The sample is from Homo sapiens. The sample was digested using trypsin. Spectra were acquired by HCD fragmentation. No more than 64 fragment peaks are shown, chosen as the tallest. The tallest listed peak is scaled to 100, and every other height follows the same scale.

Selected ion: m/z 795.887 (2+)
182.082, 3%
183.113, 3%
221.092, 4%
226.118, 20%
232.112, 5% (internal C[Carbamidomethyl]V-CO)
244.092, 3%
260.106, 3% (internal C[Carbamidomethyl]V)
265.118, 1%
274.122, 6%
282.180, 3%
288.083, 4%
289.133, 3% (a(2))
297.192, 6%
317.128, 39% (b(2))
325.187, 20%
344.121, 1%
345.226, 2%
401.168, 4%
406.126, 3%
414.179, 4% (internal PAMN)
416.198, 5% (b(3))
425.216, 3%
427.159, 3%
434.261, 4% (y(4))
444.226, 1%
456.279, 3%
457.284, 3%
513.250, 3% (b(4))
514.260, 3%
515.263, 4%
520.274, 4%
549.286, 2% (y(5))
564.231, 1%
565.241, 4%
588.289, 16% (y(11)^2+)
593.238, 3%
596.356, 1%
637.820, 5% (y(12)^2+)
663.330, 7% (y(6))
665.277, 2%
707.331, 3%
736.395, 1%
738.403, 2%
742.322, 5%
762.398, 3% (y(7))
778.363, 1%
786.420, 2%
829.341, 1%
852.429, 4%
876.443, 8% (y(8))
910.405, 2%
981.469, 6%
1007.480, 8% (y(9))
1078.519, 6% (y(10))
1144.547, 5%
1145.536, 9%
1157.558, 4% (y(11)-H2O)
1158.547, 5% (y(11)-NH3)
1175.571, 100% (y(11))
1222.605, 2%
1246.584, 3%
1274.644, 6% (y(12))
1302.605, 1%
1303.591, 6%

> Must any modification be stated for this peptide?
Yes, as follows: carbamylation on the N-terminus and carbamidomethylation on C2.

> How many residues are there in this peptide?
Length: 14 residues.

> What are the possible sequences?
[Carbamyl]-LC[Carbamidomethyl]VPAMNVNDSVTK 99%

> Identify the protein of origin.
S-adenosylhomocysteine hydrolase-like protein 1 (AHCYL1, O43865), residues 271 to 284; it is shared, with other genes numbering 1.

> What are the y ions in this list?
y4, y5, y6, y7, y8, y9, y10, y11 and y12.

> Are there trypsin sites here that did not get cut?
Zero.